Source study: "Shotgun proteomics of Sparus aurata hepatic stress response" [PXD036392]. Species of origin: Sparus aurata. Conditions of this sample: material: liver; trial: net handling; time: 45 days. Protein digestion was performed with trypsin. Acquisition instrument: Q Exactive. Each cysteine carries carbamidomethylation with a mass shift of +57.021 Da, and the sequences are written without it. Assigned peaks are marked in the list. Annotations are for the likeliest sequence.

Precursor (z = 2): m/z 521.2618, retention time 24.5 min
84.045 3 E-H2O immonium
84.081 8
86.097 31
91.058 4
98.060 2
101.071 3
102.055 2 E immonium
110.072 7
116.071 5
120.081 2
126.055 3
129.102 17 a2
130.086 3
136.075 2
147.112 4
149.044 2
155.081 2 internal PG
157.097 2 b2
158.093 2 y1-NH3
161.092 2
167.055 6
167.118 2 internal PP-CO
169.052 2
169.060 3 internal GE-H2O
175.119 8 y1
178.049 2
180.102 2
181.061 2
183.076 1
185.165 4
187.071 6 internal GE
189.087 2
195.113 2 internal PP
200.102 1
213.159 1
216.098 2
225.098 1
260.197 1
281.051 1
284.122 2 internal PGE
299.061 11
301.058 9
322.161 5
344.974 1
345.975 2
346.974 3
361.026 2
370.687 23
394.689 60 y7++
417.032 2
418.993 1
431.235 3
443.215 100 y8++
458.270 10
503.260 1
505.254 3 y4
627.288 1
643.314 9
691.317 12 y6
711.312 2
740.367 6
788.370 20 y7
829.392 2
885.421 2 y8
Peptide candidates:
1) GVPPGECAVR (very high)
Formula: C43H72N14O14S; Monoisotopic mass: 1040.5073 Da; Error: +1.7 ppm; Observed mass: 1040.509 Da; Order taken from the database: G1-V2, G5-E6, C7-V9